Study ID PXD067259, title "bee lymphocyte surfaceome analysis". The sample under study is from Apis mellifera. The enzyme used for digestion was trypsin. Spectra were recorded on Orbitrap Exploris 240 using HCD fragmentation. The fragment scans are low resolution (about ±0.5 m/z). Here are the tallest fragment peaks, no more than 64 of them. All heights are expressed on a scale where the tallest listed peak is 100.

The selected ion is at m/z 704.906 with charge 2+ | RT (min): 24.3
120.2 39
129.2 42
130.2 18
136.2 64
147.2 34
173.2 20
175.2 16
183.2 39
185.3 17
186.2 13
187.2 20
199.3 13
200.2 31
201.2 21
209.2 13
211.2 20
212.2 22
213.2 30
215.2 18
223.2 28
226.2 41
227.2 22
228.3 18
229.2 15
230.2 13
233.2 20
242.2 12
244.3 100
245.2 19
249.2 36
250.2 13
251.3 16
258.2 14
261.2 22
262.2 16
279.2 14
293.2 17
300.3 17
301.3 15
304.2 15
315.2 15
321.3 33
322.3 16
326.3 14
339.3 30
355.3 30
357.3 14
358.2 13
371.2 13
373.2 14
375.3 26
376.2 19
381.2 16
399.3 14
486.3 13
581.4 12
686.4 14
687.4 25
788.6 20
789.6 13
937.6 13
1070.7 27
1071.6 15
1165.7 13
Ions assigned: 147.2 (y1 +K), 244.3 (y2 +P), 373.2 (y3 +E), 1070.7 (y10), 226.2 (b2 +KP), 339.3 (b3 +L), 937.6 (b9), 1165.7 (b11 +VE), 129.2 (y1-H2O), 355.3 (y3-H2O), 209.2 (b2-NH3), 321.3 (b3-H2O), 1071.6 (y10 iso1)
Shortlist: {"KPLPDSVSIVEPK": "confident"}
Molecular formula: C64H109N15O20
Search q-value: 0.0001
From protein: 40S ribosomal protein S3 (551330, A0A7M7TFN6)
Location: 204-216
Organism: Apis mellifera
Neutral mass: 1407.797 Da
Order not fixed by the main ion series: K1-P2, P4-I9